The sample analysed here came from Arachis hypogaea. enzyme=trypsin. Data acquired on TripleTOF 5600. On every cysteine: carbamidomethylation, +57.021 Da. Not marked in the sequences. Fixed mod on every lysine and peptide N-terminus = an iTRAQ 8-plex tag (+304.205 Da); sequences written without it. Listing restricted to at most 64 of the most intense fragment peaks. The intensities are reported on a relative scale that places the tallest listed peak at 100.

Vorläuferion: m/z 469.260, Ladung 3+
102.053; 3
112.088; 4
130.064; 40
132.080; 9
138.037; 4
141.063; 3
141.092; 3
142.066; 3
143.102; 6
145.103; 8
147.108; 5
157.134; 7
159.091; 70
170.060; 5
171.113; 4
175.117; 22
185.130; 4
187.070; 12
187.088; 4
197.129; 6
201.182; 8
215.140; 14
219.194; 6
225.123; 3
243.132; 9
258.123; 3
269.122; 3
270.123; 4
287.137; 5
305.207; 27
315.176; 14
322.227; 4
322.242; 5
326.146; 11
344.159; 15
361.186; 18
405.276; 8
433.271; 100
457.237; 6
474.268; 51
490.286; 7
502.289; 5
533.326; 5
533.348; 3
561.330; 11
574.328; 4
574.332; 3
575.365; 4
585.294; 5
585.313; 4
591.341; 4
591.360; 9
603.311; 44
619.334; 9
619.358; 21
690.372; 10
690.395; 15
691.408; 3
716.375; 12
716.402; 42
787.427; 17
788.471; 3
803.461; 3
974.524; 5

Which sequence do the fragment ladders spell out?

Precursor m/z 469.260 at 3+ works out to 1404.758 Da neutral mass.

Starting from water plus a proton (19.018), the y series reads from the C-terminus:
y1 175.117: +156.099 = R
y? 361.186: +186.069 = possibly W, or A + D, or E + G (order not shown)
y? 474.268: +113.082 = L/I
y? 603.311: +129.043 = E
y? 716.402: +113.091 = L/I
y? 787.427: +71.025 = A
Gap between the last y ion and the whole peptide (MH+): 618.34 = possibly Q + W, after taking off the terminal +304.21 (order not shown)

Stepping through the b ions from the N-terminus, beginning from a proton (1.007):
b1 433.271: +432.264 = Q with the terminal +304.21
b2 619.358: +186.087 = W
b3 690.395: +71.037 = A
b4 803.461: +113.066 = L/I

The steps fix QWALEL[gap 186.069]R, where a mass stands for residues that they leave open. Read L as L or I.

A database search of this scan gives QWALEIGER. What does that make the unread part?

The gap of 186.069 is GE, calculated 186.064.
Its calculated mass is 1404.767 Da, and the precursor gives 1404.758.

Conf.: firm
Peaks accounted for: 433.271 [b1], 159.091 [Imm-W], 474.268 [y4], 603.311 [y5], 716.402 [y6], 175.117 [y1], 619.358 [b2], 361.186 [y3], 787.427 [y7], 690.395 [b3], 344.159 [y3-NH3], 187.070 [GE internal], 591.360 [a2], 405.276 [a1], 157.134 [AL-CO internal], 457.237 [y4-NH3], 585.294 [y5-H2O], 287.137 [y2-NH3], 171.113 [IG internal], 185.130 [AL internal], 112.088 [Imm-R-NH3], 258.123 [WA internal], 803.461 [b4]